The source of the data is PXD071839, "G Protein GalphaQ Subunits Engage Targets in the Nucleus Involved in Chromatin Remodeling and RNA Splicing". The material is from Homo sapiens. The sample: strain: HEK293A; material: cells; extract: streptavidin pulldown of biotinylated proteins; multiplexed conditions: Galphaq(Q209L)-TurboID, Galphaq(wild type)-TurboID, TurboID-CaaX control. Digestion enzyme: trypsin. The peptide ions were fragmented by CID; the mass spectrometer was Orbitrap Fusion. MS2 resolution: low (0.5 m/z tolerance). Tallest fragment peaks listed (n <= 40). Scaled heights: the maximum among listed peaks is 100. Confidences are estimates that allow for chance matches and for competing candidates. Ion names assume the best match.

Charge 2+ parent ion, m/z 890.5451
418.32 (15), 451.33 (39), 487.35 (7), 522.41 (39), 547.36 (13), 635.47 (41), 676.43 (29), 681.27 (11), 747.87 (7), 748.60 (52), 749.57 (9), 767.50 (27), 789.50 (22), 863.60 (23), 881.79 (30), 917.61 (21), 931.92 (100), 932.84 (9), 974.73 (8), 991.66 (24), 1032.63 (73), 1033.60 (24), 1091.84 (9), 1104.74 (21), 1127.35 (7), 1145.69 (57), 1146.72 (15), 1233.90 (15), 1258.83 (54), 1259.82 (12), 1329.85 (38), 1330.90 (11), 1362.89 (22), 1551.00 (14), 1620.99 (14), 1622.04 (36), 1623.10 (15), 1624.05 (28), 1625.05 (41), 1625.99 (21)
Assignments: y1 at 451.33; y2 at 522.41; y3 at 635.47; y4 at 748.60; y5 at 863.60; y6 at 991.66; y7 at 1104.74; y8 at 1233.90; y9 at 1362.89; b1 at 418.32; b2 at 547.36; b3 at 676.43; b4 at 789.50; b5 at 917.61; b6 at 1032.63; b7 at 1145.69; b8 at 1258.83; b9 at 1329.85; y6-NH3 at 974.73; y6-H2O 2+ at 487.35; p-H2O 2+ at 881.79; y4 13C at 749.57; b6 13C at 1033.60; b7 13C at 1146.72; b8 13C at 1259.82; b9 13C at 1330.90
Leading candidate: (tmtpro)-LEELQDILAK(tmtpro)
Estimated confidence: confident, 99%
Modified residues: a TMTpro tag on the N-terminus and a TMTpro tag on K10 | Theoretical neutral mass: 1779.0639 Da | Backbone bonds with an ion: 9 of 9 | Protein: Triple functional domain protein (TRIO, O75962) | Location: 234-243 | Organism: Homo sapiens | Residues the ladder does not order: none